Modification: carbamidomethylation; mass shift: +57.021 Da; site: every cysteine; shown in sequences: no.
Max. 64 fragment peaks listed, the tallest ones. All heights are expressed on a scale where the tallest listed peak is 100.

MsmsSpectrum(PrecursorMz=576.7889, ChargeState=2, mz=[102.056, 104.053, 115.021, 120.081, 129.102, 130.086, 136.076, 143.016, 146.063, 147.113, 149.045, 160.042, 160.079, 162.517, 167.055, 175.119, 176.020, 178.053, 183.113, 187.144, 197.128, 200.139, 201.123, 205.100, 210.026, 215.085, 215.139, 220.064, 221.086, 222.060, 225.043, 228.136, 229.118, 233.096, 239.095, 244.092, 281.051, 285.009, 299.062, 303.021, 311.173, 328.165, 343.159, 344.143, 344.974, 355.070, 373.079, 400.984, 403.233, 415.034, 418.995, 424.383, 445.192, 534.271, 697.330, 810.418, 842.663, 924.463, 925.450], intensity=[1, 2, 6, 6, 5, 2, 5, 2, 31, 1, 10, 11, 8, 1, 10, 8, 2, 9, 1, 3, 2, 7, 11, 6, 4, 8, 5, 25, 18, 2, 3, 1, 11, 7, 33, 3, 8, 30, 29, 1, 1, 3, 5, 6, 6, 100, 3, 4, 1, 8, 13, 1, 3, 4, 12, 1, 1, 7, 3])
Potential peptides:
- VENIYMIDR (90%)
Modifications: none | Monoisotopic mass: 1151.5645 Da | Mass error: -1.1 ppm | Backbone bonds with an ion: 6 of 8 | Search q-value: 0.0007 | Neutral mass: 1151.563 Da
Interpreted peaks:
mz,ion
175.119,y1
403.233,y3
534.271,y4
697.330,y5
810.418,y6
924.463,y7
229.118,b2
343.159,b3
201.123,a2
102.056,E immonium
104.053,M immonium
136.076,Y immonium

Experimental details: The peptides result from digestion with trypsin. Run on Orbitrap Fusion. Fragment m/z values are singly charged equivalents where a charge could be assigned, and as recorded otherwise.